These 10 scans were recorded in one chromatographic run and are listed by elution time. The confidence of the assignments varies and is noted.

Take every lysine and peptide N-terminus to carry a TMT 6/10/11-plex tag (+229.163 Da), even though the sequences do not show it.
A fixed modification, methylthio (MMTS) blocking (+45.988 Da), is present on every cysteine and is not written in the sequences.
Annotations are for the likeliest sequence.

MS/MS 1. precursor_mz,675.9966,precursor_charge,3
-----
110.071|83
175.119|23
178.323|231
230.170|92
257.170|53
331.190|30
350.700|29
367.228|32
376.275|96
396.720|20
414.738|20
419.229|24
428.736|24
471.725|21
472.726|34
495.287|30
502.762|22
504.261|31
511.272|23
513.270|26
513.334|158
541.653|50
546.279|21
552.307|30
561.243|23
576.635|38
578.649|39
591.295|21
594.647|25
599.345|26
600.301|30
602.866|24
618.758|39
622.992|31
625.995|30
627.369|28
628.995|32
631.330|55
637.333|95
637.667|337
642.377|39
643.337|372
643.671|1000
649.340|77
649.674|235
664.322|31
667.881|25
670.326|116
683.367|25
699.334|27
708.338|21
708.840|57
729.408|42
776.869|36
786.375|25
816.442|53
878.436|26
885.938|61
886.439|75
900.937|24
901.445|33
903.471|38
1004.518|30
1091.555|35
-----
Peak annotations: 376.275 is y1 +K, 513.334 is y2 +H, 257.170 is y2++, 642.377 is y3 +E, 729.408 is y4 +S, 816.442 is y5 +S, 903.471 is y6 +S, 1004.518 is y7 +T, 502.762 is y7++, 1091.555 is y8 +S, 546.279 is y8++, 886.439 is y6-NH3, 599.345 is b4-H3PO4, 350.700 is b5-H3PO4++, 419.229 is b6-H3PO4++, 513.270 is b8-H3PO4++, 600.301 is b10-H3PO4++, 708.338 is b12-H3PO4++, 776.869 is b13-H3PO4++, 643.337 is precursor-H3PO4+++, 670.326 is precursor-NH3+++, 110.071 is immonium H, 230.170 is intact tag
Best match: S[+79.9663]RGSTHSTSSSEHK, low, 45%; SRGS[+79.9663]THSTSSSEHK, low, 40%; SRGST[+79.9663]HSTSSSEHK, very low, 15%
Too few site-determining ions to place the modification firmly.
Source protein: Trafficking protein particle complex subunit 10 (Trappc10, Q3TLI0)

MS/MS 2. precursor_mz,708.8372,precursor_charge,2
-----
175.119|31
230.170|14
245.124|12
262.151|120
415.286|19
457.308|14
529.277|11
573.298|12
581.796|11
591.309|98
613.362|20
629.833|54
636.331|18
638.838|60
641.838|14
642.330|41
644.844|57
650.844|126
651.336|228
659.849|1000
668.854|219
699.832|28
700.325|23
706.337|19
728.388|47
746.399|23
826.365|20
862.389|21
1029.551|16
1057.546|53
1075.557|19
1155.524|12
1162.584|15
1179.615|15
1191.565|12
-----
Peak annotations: 175.119 is y1 +R, 262.151 is y2 +S, 591.309 is y5 +SLE, 706.337 is y6 +D, 457.308 is b2 +AR, 826.365 is b5 +SS[+79.9663]D, 1155.524 is b8 +SLE, 245.124 is y2-NH3, 573.298 is y5-H2O, 862.389 is y8-H3PO4, 613.362 is b4-H3PO4, 728.388 is b5-H3PO4, 1057.546 is b8-H3PO4, 529.277 is b8-H3PO4++, 659.849 is precursor-H3PO4++, 699.832 is precursor-H2O++, 700.325 is precursor-NH3++, 230.170 is intact tag
Best match: ARSS[+79.9663]DSLESR, low, 50%; ARS[+79.9663]SDSLESR, low, 50%
Too few site-determining ions to place the modification firmly.
Source protein: Torsin-1A-interacting protein 1 (Tor1aip1, Q921T2)

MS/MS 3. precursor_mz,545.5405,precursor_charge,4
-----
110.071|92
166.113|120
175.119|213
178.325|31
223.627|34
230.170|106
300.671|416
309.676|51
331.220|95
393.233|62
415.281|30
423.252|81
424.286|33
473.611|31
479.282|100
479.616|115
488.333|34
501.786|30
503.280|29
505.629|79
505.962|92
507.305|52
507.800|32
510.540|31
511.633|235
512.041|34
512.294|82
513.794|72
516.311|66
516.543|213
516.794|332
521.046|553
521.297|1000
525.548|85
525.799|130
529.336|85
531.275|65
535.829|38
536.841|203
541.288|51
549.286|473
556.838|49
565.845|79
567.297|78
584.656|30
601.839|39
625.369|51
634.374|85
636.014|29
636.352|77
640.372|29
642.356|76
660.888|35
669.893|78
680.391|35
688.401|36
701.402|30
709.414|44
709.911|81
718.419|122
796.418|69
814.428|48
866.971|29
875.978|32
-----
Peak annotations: 175.119 is y1 +R, 331.220 is y2 +R, 166.113 is y2++, 223.627 is y3++ +D, 516.311 is y6++ +KVE, 565.845 is y7++ +V, 634.374 is y8++ +H, 423.252 is y8+++, 669.893 is y9++ +A, 718.419 is y10++ +P, 479.282 is y10+++, 511.633 is y11+++ +P, 567.297 is y12+++ +S[+79.9663], 393.233 is b1 +Y, 507.305 is y6-H2O++, 507.800 is y6-NH3++, 556.838 is y7-H2O++, 625.369 is y8-H2O++, 660.888 is y9-H2O++, 709.414 is y10-H2O++, 709.911 is y10-NH3++, 549.286 is b3-H3PO4, 814.428 is b6-H3PO4, 875.978 is b12-H3PO4++, 521.046 is precursor-H3PO4++++, 541.288 is precursor-NH3++++, 701.402 is internal KVED, 110.071 is immonium H, 230.170 is intact tag, 479.616 is y10+++ iso1, 521.297 is precursor-H3PO4++++ iso1
Best match: YSS[+79.9663]PPAHVKVEDRR, medium, 80%; YS[+79.9663]SPPAHVKVEDRR, very low, 20%
Too few site-determining ions to place the modification firmly.
Source protein: Titin (Ttn, A2ASS6)

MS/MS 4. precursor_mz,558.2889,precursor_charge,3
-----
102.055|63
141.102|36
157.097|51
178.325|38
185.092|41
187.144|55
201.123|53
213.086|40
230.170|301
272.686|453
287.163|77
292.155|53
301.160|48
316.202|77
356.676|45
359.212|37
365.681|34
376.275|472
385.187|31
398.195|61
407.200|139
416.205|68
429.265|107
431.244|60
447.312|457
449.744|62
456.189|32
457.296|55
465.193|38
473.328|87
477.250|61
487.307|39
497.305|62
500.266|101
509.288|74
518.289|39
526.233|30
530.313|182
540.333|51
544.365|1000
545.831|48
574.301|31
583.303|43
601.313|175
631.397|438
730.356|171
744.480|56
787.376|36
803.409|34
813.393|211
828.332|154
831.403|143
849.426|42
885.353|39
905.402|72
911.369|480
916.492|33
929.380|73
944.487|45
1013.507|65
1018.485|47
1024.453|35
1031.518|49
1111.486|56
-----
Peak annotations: 376.275 is y1 +K, 447.312 is y2 +A, 544.365 is y3 +P, 272.686 is y3++, 631.397 is y4 +S, 316.202 is y4++, 744.480 is y5 +L, 359.212 is y8+++ +TET, 431.244 is b2 +SN, 828.332 is b5 +S[+79.9663]TE, 929.380 is b6 +T, 500.266 is b3-H3PO4, 601.313 is b4-H3PO4, 730.356 is b5-H3PO4, 831.403 is b6-H3PO4, 911.369 is b6-H2O, 944.487 is b7-H3PO4, 1024.453 is b7-H2O, 1031.518 is b8-H3PO4, 1111.486 is b8-H2O, 157.097 is internal SP-CO, 185.092 is internal SP, 201.123 is internal LS, 102.055 is immonium E, 230.170 is intact tag
Best match: SNS[+79.9663]TETLSPAK, medium, 80%; SNST[+79.9663]ETLSPAK, very low, 15%
Too few site-determining ions to place the modification firmly.
Source protein: Disintegrin and metalloproteinase domain-containing protein 22 (Adam22, Q9R1V6)

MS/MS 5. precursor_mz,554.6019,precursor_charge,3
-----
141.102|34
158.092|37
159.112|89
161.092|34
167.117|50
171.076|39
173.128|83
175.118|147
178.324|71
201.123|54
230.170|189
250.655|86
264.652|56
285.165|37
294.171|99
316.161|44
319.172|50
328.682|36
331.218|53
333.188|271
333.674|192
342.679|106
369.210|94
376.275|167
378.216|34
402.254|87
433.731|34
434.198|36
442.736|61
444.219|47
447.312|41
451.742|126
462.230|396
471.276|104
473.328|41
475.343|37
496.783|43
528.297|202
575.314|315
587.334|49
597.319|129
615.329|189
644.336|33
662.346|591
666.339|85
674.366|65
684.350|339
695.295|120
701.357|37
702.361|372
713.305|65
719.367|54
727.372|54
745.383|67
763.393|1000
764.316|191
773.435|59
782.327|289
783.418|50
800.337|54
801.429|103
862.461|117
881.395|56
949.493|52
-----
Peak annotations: 175.118 is y1 +R, 333.188 is y3 +GT, 462.230 is y4 +E, 575.314 is y5 +L, 662.346 is y6 +S, 763.393 is y7 +T, 862.461 is y8 +V, 949.493 is y9 +S, 331.218 is b1 +T, 402.254 is b2 +A, 713.305 is b5 +S[+79.9663]GS, 800.337 is b6 +S, 158.092 is y1-NH3, 316.161 is y3-NH3, 444.219 is y4-H2O, 644.336 is y6-H2O, 745.383 is y7-H2O, 471.276 is b3-H3PO4, 528.297 is b4-H3PO4, 615.329 is b5-H3PO4, 695.295 is b5-H2O, 702.361 is b6-H3PO4, 782.327 is b6-H2O, 801.429 is b7-H3PO4, 881.395 is b7-H2O, 173.128 is internal VT-CO, 201.123 is internal VT, 230.170 is intact tag
Best match: TAS[+79.9663]GSSVTSLEGTR, high, 99%
Error: -2.0 ppm
Bonds covered: 10 of 13
Source protein: Protein NDRG1 (Ndrg1, Q62433)

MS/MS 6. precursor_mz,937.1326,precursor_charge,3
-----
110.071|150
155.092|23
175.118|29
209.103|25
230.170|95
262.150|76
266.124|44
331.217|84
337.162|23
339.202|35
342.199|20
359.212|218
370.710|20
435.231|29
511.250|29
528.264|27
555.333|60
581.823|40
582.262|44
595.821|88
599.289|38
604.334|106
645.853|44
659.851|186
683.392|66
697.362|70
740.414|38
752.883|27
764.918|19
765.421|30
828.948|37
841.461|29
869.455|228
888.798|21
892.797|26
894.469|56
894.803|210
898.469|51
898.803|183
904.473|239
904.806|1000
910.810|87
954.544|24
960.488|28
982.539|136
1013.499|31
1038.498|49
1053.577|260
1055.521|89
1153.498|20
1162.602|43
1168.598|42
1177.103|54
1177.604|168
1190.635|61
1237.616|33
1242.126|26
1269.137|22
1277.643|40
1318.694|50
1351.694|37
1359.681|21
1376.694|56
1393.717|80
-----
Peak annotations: 175.118 is y1 +R, 262.150 is y2 +S, 1153.498 is y10, 359.212 is b1 +E, 555.333 is b3 +PV, 683.392 is b4 +Q, 740.414 is b5 +G, 869.455 is b6 +E, 982.539 is b7 +I, 1053.577 is b8 +A, 1190.635 is b9 +H, 595.821 is b9++, 1318.694 is b10 +Q, 659.851 is b10++, 764.918 is b12++ +PL, 828.948 is b13++ +Q, 1055.521 is y10-H3PO4, 528.264 is y10-H3PO4++, 1393.717 is y13-H3PO4, 697.362 is y13-H3PO4++, 1177.103 is y22-H3PO4++, 331.217 is a1, 841.461 is a6, 954.544 is a7, 904.473 is precursor-H3PO4+++, 209.103 is internal AH, 266.124 is internal HQ, 337.162 is internal AHQ, 339.202 is internal QPL, 511.250 is internal PVQGE, 110.071 is immonium H, 230.170 is intact tag, 765.421 is b12++ iso1
Best match: EPVQGEIAHQPLQPTGPSS[+79.9663]RESR, low, 40%; EPVQGEIAHQPLQPTGPS[+79.9663]SRESR, low, 40%; EPVQGEIAHQPLQPT[+79.9663]GPSSRESR, very low, 15%
Too few site-determining ions to place the modification firmly.
Source protein: Histidine-rich calcium-binding protein (Hrc, Q9WVE4)

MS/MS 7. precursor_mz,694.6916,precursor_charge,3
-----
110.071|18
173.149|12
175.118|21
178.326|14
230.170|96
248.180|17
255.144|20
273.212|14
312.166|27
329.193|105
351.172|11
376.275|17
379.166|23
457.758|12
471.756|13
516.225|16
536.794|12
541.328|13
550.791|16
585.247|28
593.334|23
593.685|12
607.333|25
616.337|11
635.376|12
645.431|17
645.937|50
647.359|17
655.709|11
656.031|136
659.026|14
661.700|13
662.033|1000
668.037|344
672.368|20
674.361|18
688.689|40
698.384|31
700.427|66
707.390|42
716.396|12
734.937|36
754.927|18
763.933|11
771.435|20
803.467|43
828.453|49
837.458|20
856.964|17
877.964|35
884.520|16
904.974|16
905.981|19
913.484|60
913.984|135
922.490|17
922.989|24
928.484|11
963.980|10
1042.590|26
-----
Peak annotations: 175.118 is y1 +R, 329.193 is y3 +GP, 672.368 is y6 +TIE, 771.435 is y7 +V, 884.520 is y8 +I, 1042.590 is y10 +GT, 700.427 is y11++ +K, 379.166 is b1 +C, 516.225 is b2 +H, 255.144 is y2-NH3, 312.166 is y3-NH3, 734.937 is y12-H3PO4++, 803.467 is y13-H3PO4++, 585.247 is b3-H3PO4, 471.756 is b4-H3PO4++, 550.791 is b6-H3PO4++, 607.333 is b7-H3PO4++, 707.390 is b9-H3PO4++, 763.933 is b10-H3PO4++, 828.453 is b11-H3PO4++, 856.964 is b12-H3PO4++, 351.172 is a1, 662.033 is precursor-H3PO4+++, 688.689 is precursor-H2O+++, 110.071 is immonium H, 230.170 is intact tag
Best match: CHS[+79.9663]KGTIVTIEGPR, high, 99%
Error: -1.9 ppm
Bonds covered: 9 of 13
Source protein: S-methyl-5'-thioadenosine phosphorylase (Mtap, Q9CQ65)

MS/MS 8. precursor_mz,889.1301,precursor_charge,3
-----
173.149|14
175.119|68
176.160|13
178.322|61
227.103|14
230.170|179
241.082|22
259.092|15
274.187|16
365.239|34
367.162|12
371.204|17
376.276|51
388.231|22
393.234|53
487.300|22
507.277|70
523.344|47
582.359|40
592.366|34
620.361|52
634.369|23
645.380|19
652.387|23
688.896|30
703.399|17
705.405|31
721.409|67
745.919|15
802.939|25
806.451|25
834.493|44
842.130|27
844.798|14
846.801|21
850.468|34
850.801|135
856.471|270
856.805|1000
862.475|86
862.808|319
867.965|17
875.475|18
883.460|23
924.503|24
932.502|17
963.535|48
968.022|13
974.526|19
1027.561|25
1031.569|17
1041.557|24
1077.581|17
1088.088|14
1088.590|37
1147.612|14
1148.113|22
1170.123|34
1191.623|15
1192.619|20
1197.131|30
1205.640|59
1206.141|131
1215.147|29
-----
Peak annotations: 175.119 is y1 +R, 274.187 is y2 +V, 388.231 is y3 +N, 487.300 is y4 +V, 634.369 is y5 +F, 705.405 is y6 +A, 806.451 is y7 +T, 582.359 is y8++ +K, 393.234 is b1 +Y, 507.277 is b2 +N, 620.361 is b3 +L, 721.409 is b4 +T, 834.493 is b5 +L, 963.535 is b6 +E, 1077.581 is b7 +N, 1191.623 is b8 +N, 371.204 is y3-NH3, 645.380 is y10-H3PO4++, 688.896 is y11-H3PO4++, 745.919 is y12-H3PO4++, 802.939 is y13-H3PO4++, 974.526 is y16-H3PO4++, 1088.088 is y18-H3PO4++, 703.399 is b4-H2O, 1147.612 is b17-H3PO4++, 365.239 is a1, 592.366 is a3, 856.471 is precursor-H3PO4+++, 883.460 is precursor-NH3+++, 230.170 is intact tag, 1148.113 is b17-H3PO4++ iso1, 1192.619 is b8 iso1
Best match: YNLTLENNSGS[+79.9663]KTAFVNVR, fairly high, 85%; YNLTLENNS[+79.9663]GSKTAFVNVR, very low, 15%
Too few site-determining ions to place the modification firmly.
Error: +0.2 ppm
Bonds covered: 16 of 18
Source protein: Titin (Ttn, A2ASS6)

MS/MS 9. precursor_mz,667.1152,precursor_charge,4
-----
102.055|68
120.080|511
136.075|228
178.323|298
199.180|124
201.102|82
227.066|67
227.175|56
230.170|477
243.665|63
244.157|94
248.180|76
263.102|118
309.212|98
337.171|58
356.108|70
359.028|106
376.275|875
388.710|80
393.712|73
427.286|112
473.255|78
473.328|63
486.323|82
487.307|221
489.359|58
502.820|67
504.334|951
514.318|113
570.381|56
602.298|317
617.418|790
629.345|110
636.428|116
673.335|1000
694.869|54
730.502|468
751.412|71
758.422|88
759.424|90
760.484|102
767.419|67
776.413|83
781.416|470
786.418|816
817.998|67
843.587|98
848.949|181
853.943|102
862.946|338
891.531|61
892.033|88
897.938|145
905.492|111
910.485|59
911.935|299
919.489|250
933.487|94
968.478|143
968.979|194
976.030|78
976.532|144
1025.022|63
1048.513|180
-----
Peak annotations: 376.275 is y1 +K, 504.334 is y2 +Q, 617.418 is y3 +L, 309.212 is y3++, 730.502 is y4 +I, 843.587 is y5 +I, 473.255 is b2 +NE, 602.298 is b3 +E, 673.335 is b4 +A, 786.418 is b5 +I, 933.487 is b6 +F, 1048.513 is b7 +D, 911.935 is b11++, 968.478 is b12++ +I, 1025.022 is b13++ +I, 486.323 is y2-H2O, 487.307 is y2-NH3, 244.157 is y2-NH3++, 760.484 is y9-H3PO4++, 817.998 is y10-H3PO4++, 891.531 is y11-H3PO4++, 781.416 is b10-H3PO4++, 862.946 is b11-H3PO4++, 919.489 is b12-H3PO4++, 976.030 is b13-H3PO4++, 758.422 is a5, 905.492 is a6, 199.180 is internal II-CO, 227.175 is internal II, 263.102 is internal FD, 102.055 is immonium E, 120.080 is immonium F, 136.075 is immonium Y, 230.170 is intact tag, 892.033 is y11-H3PO4++ iso1, 968.979 is b12++ iso1, 976.532 is b13-H3PO4++ iso1
Best match: NEEAIFDSS[+79.9663]KYIILQK, medium, 70%; NEEAIFDS[+79.9663]SKYIILQK, very low, 30%
Too few site-determining ions to place the modification firmly.
Source protein: Titin (Ttn, A2ASS6)

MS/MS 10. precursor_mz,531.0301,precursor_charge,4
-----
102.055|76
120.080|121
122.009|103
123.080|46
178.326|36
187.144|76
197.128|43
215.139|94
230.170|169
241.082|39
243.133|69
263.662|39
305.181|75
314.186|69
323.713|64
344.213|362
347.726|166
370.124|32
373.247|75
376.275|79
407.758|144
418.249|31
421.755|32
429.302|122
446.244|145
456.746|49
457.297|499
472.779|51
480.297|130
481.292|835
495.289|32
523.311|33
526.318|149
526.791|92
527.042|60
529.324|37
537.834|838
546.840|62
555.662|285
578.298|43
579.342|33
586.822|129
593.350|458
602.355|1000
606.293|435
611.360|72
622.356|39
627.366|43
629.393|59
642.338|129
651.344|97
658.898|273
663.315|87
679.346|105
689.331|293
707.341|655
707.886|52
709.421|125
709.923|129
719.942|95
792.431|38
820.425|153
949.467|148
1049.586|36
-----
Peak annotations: 376.275 is y1 +K, 323.713 is y3++ +NR, 373.247 is y4++ +V, 456.746 is y5++ +S[+79.9663], 586.822 is y7++ +LF, 651.344 is y8++ +E, 707.886 is y9++ +L, 344.213 is b1 +N, 457.297 is b2 +L, 606.293 is b3 +C, 707.341 is b4 +T, 820.425 is b5 +L, 949.467 is b6 +E, 629.393 is y3-NH3, 407.758 is y5-H3PO4++, 481.292 is y6-H3PO4++, 537.834 is y7-H3PO4++, 602.355 is y8-H3PO4++, 642.338 is y8-H2O++, 658.898 is y9-H3PO4++, 709.421 is y10-H3PO4++, 689.331 is b4-H2O, 429.302 is a2, 578.298 is a3, 679.346 is a4, 792.431 is a5, 187.144 is internal TL-CO, 197.128 is internal TL-H2O, 215.139 is internal TL, 243.133 is internal LE, 102.055 is immonium E, 120.080 is immonium F, 230.170 is intact tag, 709.923 is y10-H3PO4++ iso1
Best match: NLCTLELFS[+79.9663]VNRK, high, 99%
Error: -0.8 ppm
Bonds covered: 10 of 12
Source protein: Titin (Ttn, A2ASS6)

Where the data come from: Sample origin: Mus musculus. Proteolytic enzyme: trypsin. Recorded on Orbitrap Fusion Lumos.